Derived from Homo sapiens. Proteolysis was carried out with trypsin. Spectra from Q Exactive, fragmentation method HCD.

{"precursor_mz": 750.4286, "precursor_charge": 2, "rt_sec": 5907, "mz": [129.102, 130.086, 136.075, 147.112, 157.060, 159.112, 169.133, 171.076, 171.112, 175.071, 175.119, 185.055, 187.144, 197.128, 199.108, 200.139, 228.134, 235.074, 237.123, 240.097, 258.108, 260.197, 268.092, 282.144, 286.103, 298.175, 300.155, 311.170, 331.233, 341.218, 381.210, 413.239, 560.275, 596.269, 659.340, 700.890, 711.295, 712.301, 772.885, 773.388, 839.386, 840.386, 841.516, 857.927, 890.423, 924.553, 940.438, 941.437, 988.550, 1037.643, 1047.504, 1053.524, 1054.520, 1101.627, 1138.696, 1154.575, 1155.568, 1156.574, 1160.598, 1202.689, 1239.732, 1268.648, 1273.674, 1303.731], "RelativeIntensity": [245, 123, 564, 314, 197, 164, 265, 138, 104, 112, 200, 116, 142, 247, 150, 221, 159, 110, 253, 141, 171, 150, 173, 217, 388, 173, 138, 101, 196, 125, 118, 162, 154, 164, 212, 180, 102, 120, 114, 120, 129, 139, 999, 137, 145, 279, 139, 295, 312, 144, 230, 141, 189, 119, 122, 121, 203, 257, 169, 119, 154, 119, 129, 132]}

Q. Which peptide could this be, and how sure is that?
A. VPTTLM(ox)PVNTVALK
Probability correct: 99%

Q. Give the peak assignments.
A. y1-H2O 129.10, y1-NH3 130.09, y1 147.11, a2 169.13, b2 197.13, y2 260.20, internal PTT-H2O 282.14, b3 298.18, internal PTT 300.16, internal PVN 311.17, y3 331.23, b4-H2O 381.21, internal PTTL 413.24, internal PTTLM(ox) 560.28, b6 659.34, y13^2+ 700.89, y8 841.52, y9-CH4SO 924.55, y9 988.55, b10-NH3 1053.52, y10 1101.63, y11 1202.69, y12-CH4SO 1239.73, y12 1303.73

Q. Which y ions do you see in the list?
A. y1, y2, y3, y8, y9, y10, y11, y12 and y13.

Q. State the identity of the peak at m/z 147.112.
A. The m/z 147.112 peak is y1, meaning the last residue (K), charge 1+.